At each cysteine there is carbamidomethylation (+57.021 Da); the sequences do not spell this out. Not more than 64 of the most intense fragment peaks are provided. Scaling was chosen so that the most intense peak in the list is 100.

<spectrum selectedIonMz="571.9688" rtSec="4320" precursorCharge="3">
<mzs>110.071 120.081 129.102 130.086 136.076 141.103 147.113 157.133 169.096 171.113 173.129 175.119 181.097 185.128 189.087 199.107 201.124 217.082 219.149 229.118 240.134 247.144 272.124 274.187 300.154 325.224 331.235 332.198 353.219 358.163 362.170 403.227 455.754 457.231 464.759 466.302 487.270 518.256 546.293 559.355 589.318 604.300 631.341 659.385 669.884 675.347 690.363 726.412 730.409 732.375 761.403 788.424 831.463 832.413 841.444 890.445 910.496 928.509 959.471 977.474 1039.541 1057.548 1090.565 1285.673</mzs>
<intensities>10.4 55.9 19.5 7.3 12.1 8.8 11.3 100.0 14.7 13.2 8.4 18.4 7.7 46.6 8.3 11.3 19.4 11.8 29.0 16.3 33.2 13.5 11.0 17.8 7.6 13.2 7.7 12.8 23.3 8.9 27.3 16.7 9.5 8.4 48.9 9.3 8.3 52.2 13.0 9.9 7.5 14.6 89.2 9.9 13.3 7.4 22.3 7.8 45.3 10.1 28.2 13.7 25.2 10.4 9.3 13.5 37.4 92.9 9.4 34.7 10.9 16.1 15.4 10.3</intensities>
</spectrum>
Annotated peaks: y1-H2O 129.102, y1-NH3 130.086, y1 147.113, y2-NH3 201.124, b3 272.124, y3 331.235, y5 589.318, y6 690.363, y7 761.403, y8 890.445, y9-H2O 959.471, y9 977.474, y10 1090.565
Candidate: GDVPAALLSEATEELAK (0.90)
Monoisotopic mass: 1712.8832 Da | Order taken from the database: G1-V3, P4-L7, L15-A16
Likely interfering peptide: AIFVDLEPTVIDEVR/3 at m/z 572.64, with y1 175.119, b2 185.128, y2 274.187, b3 332.198, y3 403.227, y4 518.256, b5 546.293, y5 631.341, y6 730.409, y8 928.509, y9 1057.548

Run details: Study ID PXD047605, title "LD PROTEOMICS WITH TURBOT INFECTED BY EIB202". Sample: Scophthalmus maximus. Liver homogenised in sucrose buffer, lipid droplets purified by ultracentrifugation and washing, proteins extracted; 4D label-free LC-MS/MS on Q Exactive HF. The sample: material: liver lipid droplets; time: 48 hours post-injection; treatment: PBS injection (control). The digest was prepared with trypsin. Instrument: Q Exactive HF (fragmentation by HCD).